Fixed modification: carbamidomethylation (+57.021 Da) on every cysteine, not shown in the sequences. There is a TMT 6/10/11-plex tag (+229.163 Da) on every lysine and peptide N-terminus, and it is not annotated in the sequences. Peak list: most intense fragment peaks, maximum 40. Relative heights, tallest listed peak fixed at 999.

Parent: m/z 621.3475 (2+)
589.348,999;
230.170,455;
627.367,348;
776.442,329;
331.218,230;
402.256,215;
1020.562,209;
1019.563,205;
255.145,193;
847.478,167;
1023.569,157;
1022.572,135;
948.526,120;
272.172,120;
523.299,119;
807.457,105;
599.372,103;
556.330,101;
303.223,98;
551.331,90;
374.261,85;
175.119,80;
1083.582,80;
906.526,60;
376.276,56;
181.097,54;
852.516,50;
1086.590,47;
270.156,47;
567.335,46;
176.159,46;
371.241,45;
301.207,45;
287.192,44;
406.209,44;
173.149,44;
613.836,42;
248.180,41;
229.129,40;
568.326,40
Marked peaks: 175.119 y1, 272.172 y2, 371.241 y3, 331.218 b1, 402.256 b2, 556.330 b4, 627.367 b5, 255.145 y2-NH3, 551.331 y5-CH4SO, 776.442 y8-CH4SO, 847.478 y9-CH4SO, 807.457 b7-CH4SO, 906.526 b8-CH4SO, 303.223 a1, 374.261 a2, 599.372 a5, 589.348 p-CH4SO 2+, 230.170 cleaved tag
Possible sequences:
1. TAPGAPM(+15.99)VPR	99%
PTMs: oxidation on M7 | Calculated mass: 1240.6801 Da | Precursor mass error: +0.3 ppm | Intensity explained: 69% | Bond coverage: 7 of 9 | Source protein: Spliceosome associated factor 3, U4/U6 recycling protein (Sart3, D3ZAS8) | Precursor neutral mass: 1240.680 Da | Residues whose order the peaks leave open: P3-G4, P6-M7

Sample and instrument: The analysed material came from Rattus norvegicus. The sample: material: whole brain. Digestion: trypsin. The instrument in this experiment was Orbitrap Fusion; ions were fragmented by HCD.